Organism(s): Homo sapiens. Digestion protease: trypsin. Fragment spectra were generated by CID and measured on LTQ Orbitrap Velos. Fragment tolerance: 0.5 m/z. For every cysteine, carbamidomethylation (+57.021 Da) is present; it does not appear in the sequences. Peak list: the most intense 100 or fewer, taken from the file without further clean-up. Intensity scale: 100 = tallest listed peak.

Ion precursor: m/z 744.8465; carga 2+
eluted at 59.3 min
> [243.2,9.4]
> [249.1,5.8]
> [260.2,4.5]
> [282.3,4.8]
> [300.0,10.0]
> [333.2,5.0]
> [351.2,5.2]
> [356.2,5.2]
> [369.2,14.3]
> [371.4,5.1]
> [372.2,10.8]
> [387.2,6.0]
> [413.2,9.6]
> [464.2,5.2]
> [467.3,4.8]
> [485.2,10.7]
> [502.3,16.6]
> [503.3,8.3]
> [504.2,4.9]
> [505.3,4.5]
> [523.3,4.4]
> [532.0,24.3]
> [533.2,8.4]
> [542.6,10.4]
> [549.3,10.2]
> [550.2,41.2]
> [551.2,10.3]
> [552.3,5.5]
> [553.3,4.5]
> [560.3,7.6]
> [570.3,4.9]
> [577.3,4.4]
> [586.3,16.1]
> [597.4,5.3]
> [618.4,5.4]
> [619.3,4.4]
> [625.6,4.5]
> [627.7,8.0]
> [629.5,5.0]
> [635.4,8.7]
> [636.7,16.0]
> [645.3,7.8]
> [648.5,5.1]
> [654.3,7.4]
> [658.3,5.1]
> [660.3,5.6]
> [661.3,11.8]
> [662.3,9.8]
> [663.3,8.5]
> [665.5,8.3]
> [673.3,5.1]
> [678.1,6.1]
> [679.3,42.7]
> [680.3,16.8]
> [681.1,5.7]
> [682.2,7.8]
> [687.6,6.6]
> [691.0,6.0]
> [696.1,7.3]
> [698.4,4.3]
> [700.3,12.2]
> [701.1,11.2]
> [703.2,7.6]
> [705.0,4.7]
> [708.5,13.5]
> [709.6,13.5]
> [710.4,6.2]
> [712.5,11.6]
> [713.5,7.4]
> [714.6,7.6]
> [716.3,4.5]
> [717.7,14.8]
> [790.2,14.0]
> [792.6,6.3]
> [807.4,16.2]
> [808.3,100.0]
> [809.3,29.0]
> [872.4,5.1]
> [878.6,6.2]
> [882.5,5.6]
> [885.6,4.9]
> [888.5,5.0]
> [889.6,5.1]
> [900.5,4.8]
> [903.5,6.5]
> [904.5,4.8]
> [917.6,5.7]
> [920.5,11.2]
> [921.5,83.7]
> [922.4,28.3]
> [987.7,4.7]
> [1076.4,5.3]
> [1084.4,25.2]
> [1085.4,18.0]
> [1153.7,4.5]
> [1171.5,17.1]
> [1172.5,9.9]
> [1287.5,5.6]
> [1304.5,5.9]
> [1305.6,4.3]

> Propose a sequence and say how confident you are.
ESTSYIEEHIDR[Label:13C(6)15N(4)], 0.99

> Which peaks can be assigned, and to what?
300.0 y2 or b3-H2O | 387.2 b4-H2O | 413.2 y3 | 550.2 y4 | 551.2 y4 isotope | 636.7 y10++ | 661.3 y5-H2O | 679.3 y5 | 808.3 y6 | 809.3 y6 isotope | 903.5 y7-H2O | 921.5 y7 | 922.4 y7 isotope | 1076.4 b9 | 1084.4 y8 | 1085.4 y8 isotope | 1171.5 y9 or b10-H2O | 1304.5 b11 | 1305.6 b11 isotope

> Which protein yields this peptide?
Vacuolar protein sorting-associated protein 33B (VPS33B, Q9H267), residues 378 to 389.

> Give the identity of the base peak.
The peak at m/z 808.3 belongs to y6, i.e. the last 6 residues (EEHIDR), charge 1+.

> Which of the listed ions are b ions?
b9 and b11.